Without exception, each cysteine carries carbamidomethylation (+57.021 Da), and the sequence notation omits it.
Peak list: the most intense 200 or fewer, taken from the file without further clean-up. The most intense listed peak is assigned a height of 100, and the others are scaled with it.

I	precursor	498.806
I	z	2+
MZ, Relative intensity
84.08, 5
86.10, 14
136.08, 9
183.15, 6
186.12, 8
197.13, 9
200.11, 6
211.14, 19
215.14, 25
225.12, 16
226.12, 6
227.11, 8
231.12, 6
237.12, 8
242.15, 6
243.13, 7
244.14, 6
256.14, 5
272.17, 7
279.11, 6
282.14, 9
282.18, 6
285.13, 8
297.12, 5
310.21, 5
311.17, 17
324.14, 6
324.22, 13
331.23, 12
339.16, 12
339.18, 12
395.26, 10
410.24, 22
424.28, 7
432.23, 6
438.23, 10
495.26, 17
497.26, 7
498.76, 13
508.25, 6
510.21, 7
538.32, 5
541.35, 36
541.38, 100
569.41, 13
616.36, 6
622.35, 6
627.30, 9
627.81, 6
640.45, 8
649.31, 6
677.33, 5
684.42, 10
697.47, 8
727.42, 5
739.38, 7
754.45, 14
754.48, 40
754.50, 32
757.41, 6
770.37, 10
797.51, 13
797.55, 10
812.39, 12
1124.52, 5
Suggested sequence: ELGGVPIIAK - 99%
Modifications: none | Matched intensity: 38% | Measured neutral mass: 995.597 Da
Annotation:
- y3, 331.23
- y5, 541.38
- y6, 640.45
- y7, 697.47
- y8, 754.48
- b2, 243.13
- b2-H2O, 225.12
- b3-H2O, 282.14
- b4-H2O, 339.16
- b5-H2O, 438.23
- a2, 215.14
- VPI internal, 310.21
- GGVP internal, 311.17
- imm. K-NH3, 84.08
- imm. L/I, 86.10

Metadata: Species sampled: Homo sapiens. Deep one-shot shotgun proteome profiling of an adult human dermal fibroblast cell line using a two-meter monolithic silica C18 capillary column without prefractionation. Triplicate measurements were merged to build a customised protein database for a project on iPS cells. The protease here was trypsin. Spectrometer: TripleTOF 5600.